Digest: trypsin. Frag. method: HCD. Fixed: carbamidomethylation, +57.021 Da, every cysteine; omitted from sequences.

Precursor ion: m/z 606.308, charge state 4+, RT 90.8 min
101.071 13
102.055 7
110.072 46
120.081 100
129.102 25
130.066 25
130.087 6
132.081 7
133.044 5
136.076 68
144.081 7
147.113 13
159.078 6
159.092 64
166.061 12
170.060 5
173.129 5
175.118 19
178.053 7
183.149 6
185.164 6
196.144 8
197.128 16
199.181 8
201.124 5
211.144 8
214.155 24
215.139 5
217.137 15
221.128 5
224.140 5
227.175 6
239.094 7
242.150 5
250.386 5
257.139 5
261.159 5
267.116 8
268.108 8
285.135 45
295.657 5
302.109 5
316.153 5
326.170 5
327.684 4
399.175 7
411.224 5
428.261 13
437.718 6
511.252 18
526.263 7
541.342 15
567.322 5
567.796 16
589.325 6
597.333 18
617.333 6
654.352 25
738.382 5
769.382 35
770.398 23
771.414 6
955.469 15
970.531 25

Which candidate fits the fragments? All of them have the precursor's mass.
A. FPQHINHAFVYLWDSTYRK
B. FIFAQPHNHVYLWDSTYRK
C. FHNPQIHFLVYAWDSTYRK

Option C. Ion types: b and y; matched: 7 for A, 7 for B and 12 for C.

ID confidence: secure, 99%
What each peak is: 147.113 (y1); 567.322 (y4); 654.352 (y5); 327.684 (y5 2+); 769.382 (y6); 955.469 (y7); 285.135 (b2); 399.175 (b3); 437.718 (b7 2+); 511.252 (b8 2+); 567.796 (b9 2+); 617.333 (b10 2+); 129.102 (y1-H2O); 130.087 (y1-NH3); 257.139 (a2); 214.155 (int(QI-CO)); 242.150 (int(QI)); 261.159 (int(FL)); 101.071 (imm(Q)); 110.072 (imm(H)); 120.081 (imm(F)); 136.076 (imm(Y)); 159.092 (imm(W))